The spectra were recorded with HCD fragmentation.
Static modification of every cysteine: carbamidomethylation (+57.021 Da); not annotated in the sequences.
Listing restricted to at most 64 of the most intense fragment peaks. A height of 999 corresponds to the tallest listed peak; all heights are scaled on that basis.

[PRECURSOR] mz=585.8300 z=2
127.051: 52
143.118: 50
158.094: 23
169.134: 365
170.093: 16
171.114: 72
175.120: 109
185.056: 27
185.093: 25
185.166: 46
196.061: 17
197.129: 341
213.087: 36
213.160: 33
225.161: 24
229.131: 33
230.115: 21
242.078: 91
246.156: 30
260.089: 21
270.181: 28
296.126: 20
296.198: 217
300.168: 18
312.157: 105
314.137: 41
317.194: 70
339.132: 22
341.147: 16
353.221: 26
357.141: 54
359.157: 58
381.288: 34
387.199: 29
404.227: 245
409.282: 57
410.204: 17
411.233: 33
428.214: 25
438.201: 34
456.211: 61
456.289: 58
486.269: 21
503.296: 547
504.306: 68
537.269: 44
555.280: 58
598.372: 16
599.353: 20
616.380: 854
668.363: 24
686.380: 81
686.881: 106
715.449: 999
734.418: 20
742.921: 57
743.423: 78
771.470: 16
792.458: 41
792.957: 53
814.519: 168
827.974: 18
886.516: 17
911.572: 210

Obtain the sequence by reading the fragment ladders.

Precursor m/z 585.8300, charge 2+, neutral mass 1169.645 Da.

We read the y series from the C-terminus, starting from water plus a proton (19.018):
y1 175.120: +156.102 = R
y2 246.156: +71.036 = A
y3 317.194: +71.038 = A
y4 404.227: +87.033 = S
y5 503.296: +99.069 = V
y6 616.380: +113.084 = L/I
y7 715.449: +99.069 = V
y8 814.519: +99.070 = V
y9 911.572: +97.053 = P
What remains between the final y ion and the whole peptide (MH+)? 259.08 = maybe C(+57.02) + V, or M + Q; order not shown

Reading from the N-terminal end, the b series starts at a proton (1.007):
b ion 260.089: +259.082 = maybe C(+57.02) + V, or M + Q; order not shown
b ion 357.141: +97.052 = P
b ion 456.211: +99.070 = V
b ion 555.280: +99.069 = V
b ion 668.363: +113.083 = L/I

Putting the steps together: <259.082>PVVLVSAAR. This is not a full sequence. L = Leu or Ile.

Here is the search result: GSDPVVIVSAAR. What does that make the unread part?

GSD weighs 259.080, for the gap of 259.082.
Peptide mass: 1169.640 Da (calculated).

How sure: 99%
Peak labels:
b2-H2O: 127.05
y1-NH3: 158.09
internal PV-CO: 169.13
y1: 175.12
internal DP-CO: 185.09
internal VI-CO: 185.17
internal PV: 197.13
internal DP: 213.09
internal VI: 213.16
y2-NH3: 229.13
internal SAA: 230.12
b3-H2O: 242.08
y2: 246.16
b3: 260.09
internal PVV: 296.20
y3-NH3: 300.17
internal DPV: 312.16
y3: 317.19
b4-H2O: 339.13
b4: 357.14
y4-NH3: 387.20
y4: 404.23
internal PVVI: 409.28
a5: 428.21
b5-H2O: 438.20
b5: 456.21
y9(2+): 456.29
y5-NH3: 486.27
y5: 503.30
b6-H2O: 537.27
b6: 555.28
y6-H2O: 598.37
y6-NH3: 599.35
y6: 616.38
b7: 668.36
y7: 715.45
y8: 814.52
y9: 911.57